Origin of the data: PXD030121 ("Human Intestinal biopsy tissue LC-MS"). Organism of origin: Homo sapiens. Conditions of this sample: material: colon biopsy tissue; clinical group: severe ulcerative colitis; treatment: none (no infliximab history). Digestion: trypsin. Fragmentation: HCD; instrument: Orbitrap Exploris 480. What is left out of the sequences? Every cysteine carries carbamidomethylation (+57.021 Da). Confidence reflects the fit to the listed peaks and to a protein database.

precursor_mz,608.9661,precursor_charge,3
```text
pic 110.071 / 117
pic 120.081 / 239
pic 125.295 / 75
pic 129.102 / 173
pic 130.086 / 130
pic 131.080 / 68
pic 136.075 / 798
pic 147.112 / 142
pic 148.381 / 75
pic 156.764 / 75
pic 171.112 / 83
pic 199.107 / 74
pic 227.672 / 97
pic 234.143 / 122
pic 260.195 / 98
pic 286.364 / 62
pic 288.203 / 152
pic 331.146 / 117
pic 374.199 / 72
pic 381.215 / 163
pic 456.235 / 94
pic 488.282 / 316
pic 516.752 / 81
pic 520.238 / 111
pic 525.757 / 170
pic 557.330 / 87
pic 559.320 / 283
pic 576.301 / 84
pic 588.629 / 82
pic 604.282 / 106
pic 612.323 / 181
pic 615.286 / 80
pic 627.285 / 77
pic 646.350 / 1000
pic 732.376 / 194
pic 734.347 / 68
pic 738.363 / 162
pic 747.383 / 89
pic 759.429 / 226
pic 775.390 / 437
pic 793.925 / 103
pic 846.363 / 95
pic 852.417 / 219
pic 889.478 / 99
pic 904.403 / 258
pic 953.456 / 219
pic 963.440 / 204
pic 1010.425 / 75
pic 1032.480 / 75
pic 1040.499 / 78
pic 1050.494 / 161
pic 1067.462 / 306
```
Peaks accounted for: 147.112: y_1 +K; 260.195: y_2 +L; 738.363: y_6; 852.417: y_7 +N; 953.456: y_8 +T; 1050.494: y_9 +P; 525.757: y_9++; 456.235: b_3 +K(carb)HF; 612.323: b_5 +VG; 775.390: b_6 +Y; 129.102: y_1-H2O; 130.086: y_1-NH3; 1032.480: y_9-H2O; 516.752: y_9-H2O++; 627.285: y_11-NH3++; 110.071: imm(H); 120.081: imm(F); 136.075: imm(Y)
Shortlist:
1) K(carb)HFVGYPTNSDFELK, 90%
Mods: carbamylation on K1
Elemental formula: C84H121N21O25
Calculated monoisotopic mass: 1823.8842 Da
Precursor mass error: -4.3 ppm
Bonds covered: 8 of 14
Protein: Prostaglandin reductase 1 (PTGR1, Q14914)
Species: Homo sapiens